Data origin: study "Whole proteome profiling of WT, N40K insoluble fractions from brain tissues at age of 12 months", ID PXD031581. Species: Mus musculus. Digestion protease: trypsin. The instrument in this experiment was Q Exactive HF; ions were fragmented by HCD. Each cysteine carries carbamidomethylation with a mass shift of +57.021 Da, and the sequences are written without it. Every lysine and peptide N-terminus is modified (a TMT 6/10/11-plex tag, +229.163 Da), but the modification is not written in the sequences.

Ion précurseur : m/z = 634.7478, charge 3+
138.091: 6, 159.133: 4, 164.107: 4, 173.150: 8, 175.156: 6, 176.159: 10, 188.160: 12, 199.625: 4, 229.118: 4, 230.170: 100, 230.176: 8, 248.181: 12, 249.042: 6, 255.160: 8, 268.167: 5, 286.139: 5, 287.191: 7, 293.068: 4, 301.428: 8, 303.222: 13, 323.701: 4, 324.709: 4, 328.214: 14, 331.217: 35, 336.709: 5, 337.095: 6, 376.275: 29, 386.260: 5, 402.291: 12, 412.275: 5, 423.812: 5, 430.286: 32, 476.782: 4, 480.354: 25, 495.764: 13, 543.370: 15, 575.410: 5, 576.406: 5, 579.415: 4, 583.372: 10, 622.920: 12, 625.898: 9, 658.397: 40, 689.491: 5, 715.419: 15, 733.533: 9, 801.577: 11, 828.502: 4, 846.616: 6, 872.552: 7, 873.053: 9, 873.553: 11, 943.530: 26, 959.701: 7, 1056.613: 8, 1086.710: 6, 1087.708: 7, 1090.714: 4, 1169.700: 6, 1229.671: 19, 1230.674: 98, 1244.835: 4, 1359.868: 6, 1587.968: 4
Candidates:
  TVIDGLDLLKK (0.99)
Modified residues: only the fixed ones
Share of listed intensity explained: 52%
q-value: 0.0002
Taxon: Mus musculus
Measured neutral mass: 1901.222 Da
Residues the ladder does not order: none
Explained peaks: intact tag (230.170), int(IDG) (286.139), a1 (303.222), b1 (331.217), y1 (376.275), a2 (402.291), b2-H2O (412.275), y3^2 (423.812), b2 (430.286), y4^2 (480.354), b3 (543.370), y7^2 (622.920), b4 (658.397), b5 (715.419), y2 (733.533), b6 (828.502), y3 (846.616), b7 (943.530), y4 (959.701), b8 (1056.613), b9 (1169.700), y7 (1244.835), y8 (1359.868)